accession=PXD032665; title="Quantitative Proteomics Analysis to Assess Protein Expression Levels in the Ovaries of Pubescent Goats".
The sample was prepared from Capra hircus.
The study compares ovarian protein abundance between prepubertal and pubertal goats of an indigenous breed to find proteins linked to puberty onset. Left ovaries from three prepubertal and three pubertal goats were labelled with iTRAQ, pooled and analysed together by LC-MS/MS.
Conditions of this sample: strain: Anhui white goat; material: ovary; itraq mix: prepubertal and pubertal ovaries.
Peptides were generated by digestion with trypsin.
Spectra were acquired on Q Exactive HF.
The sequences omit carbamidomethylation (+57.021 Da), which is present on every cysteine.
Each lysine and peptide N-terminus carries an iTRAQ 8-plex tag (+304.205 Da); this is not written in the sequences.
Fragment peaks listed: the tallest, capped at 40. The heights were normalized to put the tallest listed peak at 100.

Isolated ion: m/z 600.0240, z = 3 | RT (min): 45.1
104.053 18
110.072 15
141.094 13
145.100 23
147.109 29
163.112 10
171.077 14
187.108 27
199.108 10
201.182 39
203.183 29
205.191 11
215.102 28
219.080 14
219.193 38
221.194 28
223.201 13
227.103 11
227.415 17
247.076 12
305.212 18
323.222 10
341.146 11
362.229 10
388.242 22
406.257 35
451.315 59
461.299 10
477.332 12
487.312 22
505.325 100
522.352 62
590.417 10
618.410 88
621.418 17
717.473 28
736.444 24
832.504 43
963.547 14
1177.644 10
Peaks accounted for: y1 (451.32) | y2 (522.35) | y3 (621.42) | y4 (736.44) | b1 (406.26) | b2 (505.33) | b3 (618.41) | b4 (717.47) | b5 (832.50) | b6 (963.55) | b8 (1177.64) | b2-H2O (487.31) | a2 (477.33) | a3 (590.42) | VN(deam)-CO internal (187.11) | VN(deam) internal (215.10) | immonium M (104.05) | cleaved tag (305.21)
Match: TVIVN(deam)MVDVAK (very strong)
Calculated mass: 1797.0531 Da; Precursor mass error: -1.6 ppm; Bonds covered: 10 of 10; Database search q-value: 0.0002